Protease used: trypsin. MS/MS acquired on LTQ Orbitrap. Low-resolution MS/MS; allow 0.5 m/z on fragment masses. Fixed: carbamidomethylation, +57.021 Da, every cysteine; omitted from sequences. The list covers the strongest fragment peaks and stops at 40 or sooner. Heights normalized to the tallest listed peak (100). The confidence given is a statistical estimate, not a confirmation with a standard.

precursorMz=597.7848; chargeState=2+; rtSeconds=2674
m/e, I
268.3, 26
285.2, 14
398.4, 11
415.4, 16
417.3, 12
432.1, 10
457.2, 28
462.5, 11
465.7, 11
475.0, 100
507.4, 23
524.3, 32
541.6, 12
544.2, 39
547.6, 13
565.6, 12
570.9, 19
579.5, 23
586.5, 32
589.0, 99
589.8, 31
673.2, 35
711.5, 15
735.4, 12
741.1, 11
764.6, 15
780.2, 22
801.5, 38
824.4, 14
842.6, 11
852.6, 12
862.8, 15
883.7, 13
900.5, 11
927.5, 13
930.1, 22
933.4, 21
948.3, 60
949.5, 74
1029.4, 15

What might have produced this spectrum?
FVM(+15.99)QEEFSR(+6.02)
Estimated confidence: very high, 99%

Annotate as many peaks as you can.
- y7++, 475.0
- p-H2O++, 589.0
- y7, 948.3
- y4, 544.2
- y6, 801.5
- y5, 673.2
- y8++, 524.3
- b6, 780.2

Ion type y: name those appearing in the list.
y4, y5, y6, y7 and y8.

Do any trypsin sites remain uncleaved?
No.

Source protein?
Protein disulfide-isomerase A3 (Pdia3, P27773), residues 336 to 344.